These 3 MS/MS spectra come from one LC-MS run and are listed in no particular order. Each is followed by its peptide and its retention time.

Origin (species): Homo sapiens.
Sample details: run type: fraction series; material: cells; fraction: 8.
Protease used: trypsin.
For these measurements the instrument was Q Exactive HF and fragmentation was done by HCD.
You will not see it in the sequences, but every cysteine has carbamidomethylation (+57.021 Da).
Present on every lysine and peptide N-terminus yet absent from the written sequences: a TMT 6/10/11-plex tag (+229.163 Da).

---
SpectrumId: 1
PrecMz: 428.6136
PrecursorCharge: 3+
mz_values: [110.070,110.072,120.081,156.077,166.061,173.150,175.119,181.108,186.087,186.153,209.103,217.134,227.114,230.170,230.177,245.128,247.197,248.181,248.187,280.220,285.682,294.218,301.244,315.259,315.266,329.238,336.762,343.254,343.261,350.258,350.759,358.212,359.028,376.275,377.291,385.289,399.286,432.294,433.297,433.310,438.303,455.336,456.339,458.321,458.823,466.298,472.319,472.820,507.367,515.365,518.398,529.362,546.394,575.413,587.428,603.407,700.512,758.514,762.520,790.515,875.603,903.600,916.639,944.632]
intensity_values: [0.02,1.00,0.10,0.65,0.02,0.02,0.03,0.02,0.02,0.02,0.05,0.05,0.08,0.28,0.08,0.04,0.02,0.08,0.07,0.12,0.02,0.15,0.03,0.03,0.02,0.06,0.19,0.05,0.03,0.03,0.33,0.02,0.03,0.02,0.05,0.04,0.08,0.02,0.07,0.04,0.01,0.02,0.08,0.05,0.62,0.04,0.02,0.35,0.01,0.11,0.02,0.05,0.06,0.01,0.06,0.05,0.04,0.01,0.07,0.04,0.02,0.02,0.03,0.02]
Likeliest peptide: KLPFLAH, probability 95%
Identified fragments: 110.072 (immonium H), 120.081 (immonium F), 156.077 (y1), 209.103 (y2-H2O), 217.134 (internal PF-CO), 227.114 (y2), 230.170 (tag ion), 245.128 (internal PF), 294.218 (b1++), 350.759 (b2++), 358.212 (internal LPF), 399.286 (b3++), 472.820 (b4++), 529.362 (b5++), 587.428 (b1), 700.512 (b2), 916.639 (a4), 944.632 (b4)
Eluted at 70.9 min

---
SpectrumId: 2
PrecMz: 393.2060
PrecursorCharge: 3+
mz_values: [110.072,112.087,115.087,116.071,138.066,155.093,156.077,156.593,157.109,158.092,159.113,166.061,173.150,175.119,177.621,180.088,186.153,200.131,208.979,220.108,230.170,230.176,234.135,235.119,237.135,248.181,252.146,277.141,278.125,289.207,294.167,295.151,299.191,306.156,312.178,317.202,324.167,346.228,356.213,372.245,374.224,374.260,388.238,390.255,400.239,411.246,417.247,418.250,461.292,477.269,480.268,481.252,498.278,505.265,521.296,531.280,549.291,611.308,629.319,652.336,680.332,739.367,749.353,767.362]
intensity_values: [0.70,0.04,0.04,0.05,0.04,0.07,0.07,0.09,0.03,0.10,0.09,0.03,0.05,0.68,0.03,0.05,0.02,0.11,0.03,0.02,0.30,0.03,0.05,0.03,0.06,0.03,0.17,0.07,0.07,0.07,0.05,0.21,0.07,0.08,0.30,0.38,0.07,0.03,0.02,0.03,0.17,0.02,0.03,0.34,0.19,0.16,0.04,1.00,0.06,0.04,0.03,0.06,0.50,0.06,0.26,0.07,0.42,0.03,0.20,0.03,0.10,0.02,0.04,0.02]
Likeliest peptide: STMMSVHR, probability 99%
Identified fragments: 110.072 (immonium H), 112.087 (immonium R-NH3), 156.593 (y2++), 157.109 (y1-H2O), 158.092 (y1-NH3), 175.119 (y1), 230.170 (tag ion), 237.135 (internal VH), 289.207 (a1), 294.167 (y2-H2O), 295.151 (y2-NH3), 306.156 (y5-H2O++), 312.178 (y2), 317.202 (b1), 324.167 (internal SVH), 390.255 (a2), 400.239 (b2-H2O), 411.246 (y3), 418.250 (b2), 480.268 (y4-H2O), 481.252 (y4-NH3), 498.278 (y4), 521.296 (a3), 531.280 (b3-H2O), 549.291 (b3), 611.308 (y5-H2O), 629.319 (y5), 652.336 (a4), 680.332 (b4), 739.367 (a5), 749.353 (b5-H2O), 767.362 (b5)
Eluted at 17.6 min

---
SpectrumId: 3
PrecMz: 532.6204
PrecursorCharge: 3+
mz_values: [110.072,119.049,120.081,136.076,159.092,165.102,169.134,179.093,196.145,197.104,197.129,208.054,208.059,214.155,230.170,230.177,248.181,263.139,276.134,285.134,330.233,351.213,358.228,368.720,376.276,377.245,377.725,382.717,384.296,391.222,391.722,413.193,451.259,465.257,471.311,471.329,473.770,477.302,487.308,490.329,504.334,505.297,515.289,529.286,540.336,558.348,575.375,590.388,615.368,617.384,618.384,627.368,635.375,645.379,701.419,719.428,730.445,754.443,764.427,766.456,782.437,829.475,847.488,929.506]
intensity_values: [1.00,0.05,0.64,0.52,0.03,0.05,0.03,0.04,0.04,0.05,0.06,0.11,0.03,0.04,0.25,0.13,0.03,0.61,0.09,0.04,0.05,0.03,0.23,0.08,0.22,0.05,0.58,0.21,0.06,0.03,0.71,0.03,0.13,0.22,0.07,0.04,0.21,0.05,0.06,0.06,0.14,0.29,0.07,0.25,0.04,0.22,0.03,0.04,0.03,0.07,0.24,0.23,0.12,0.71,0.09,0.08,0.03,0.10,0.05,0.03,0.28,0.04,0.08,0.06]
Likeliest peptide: QLSSHFQIYPF, probability 99%
Identified fragments: 110.072 (immonium H), 120.081 (immonium F), 136.076 (immonium Y), 230.170 (tag ion), 263.139 (y2), 276.134 (internal FQ), 285.134 (internal HF), 330.233 (a1), 358.228 (b1), 382.717 (b5-H2O++), 391.722 (b5++), 413.193 (internal HFQ), 465.257 (b6++), 471.311 (b2), 529.286 (b7++), 540.336 (b3-H2O), 558.348 (b3), 617.384 (a4), 627.368 (b4-H2O), 645.379 (b4), 754.443 (a5), 764.427 (b5-H2O), 782.437 (b5), 929.506 (b6)
Eluted at 109.7 min